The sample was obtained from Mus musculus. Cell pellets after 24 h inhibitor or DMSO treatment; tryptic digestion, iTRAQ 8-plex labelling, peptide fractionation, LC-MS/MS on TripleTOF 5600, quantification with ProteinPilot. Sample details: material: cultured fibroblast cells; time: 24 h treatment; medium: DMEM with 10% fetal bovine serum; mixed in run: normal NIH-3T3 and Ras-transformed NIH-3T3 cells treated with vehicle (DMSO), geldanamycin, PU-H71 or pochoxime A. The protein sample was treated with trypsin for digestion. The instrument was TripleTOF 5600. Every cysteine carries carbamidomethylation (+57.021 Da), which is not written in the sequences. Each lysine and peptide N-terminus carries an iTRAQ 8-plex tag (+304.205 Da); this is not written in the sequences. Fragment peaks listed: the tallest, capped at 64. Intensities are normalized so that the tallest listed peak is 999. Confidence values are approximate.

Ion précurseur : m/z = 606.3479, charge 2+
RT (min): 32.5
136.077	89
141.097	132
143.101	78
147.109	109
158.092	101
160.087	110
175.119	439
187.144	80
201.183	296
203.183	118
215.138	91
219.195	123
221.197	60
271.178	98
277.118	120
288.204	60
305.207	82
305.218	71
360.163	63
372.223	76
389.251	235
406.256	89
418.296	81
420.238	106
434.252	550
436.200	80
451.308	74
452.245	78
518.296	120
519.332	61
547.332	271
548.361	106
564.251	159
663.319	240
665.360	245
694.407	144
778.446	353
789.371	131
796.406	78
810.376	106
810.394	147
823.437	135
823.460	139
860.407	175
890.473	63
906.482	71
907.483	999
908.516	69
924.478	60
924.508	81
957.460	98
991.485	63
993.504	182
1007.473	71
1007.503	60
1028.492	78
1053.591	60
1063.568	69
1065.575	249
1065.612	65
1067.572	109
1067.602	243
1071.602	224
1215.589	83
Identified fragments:
434.252 → b1
175.119 → y1
778.446 → y6
547.332 → b2
665.360 → y5
389.251 → y3
694.407 → b3
823.460 → b4
518.296 → y4
158.092 → y1-NH3
271.178 → y2-NH3
406.256 → a1
924.508 → b5
372.223 → y3-NH3
906.482 → b5-H2O
288.204 → y2
Candidate sequences:
1) EIFETLR | 99%
Mods: only the fixed ones
Elemental formula: C48[13C]7H90N13[15N]O16
Calculated mass: 1210.6864 Da
Error: -4.3 ppm
Cleavages seen: 6 of 6
Protein match: Protein PBDC1 (Pbdc1, Q9D0B6)
Position in protein: 77-83
Species: Mus musculus